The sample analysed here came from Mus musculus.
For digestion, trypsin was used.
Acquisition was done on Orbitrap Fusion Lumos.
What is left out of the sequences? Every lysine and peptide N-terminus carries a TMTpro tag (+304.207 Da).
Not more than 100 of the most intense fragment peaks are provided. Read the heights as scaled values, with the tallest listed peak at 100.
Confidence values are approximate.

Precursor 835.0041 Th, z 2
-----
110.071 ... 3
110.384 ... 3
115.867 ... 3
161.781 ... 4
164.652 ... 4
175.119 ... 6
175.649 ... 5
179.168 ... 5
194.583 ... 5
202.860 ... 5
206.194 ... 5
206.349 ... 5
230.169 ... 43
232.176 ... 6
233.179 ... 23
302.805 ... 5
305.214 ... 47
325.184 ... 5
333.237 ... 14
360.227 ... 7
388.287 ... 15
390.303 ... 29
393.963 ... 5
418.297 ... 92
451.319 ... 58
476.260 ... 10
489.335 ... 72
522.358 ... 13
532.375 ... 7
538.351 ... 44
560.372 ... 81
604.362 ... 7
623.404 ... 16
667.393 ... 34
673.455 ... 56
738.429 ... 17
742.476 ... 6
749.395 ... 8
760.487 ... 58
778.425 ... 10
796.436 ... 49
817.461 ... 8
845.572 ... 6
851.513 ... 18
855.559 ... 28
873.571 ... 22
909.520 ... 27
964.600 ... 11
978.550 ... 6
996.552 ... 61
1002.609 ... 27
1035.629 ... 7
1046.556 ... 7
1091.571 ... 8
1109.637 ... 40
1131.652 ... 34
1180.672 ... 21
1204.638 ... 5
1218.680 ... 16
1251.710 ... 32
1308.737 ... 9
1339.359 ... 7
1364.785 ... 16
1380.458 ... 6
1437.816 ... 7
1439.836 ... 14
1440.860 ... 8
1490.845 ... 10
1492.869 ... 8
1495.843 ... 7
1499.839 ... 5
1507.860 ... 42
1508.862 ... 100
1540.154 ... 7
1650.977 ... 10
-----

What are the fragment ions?
* 451.32 = y1
* 538.35 = y2
* 667.39 = y3
* 796.44 = y4
* 909.52 = y5
* 996.55 = y6
* 1109.64 = y7
* 1180.67 = y8
* 1251.71 = y9
* 418.30 = b1
* 489.34 = b2
* 560.37 = b3
* 673.46 = b4
* 760.49 = b5
* 873.57 = b6
* 1002.61 = b7
* 1131.65 = b8
* 1218.68 = b9
* 778.43 = y4-H2O
* 742.48 = b5-H2O
* 855.56 = b6-H2O
* 390.30 = a1
* 532.38 = a3
* 845.57 = a6
* 305.21 = intact tag

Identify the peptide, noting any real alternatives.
{"LAALSIEESK": "near certain, 99%"}

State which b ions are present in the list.
b1, b2, b3, b4, b5, b6, b7, b8 and b9.

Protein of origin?
Laminin subunit alpha-4 (Lama4, P97927), residues 279 to 288.

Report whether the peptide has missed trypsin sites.
No missed cleavages.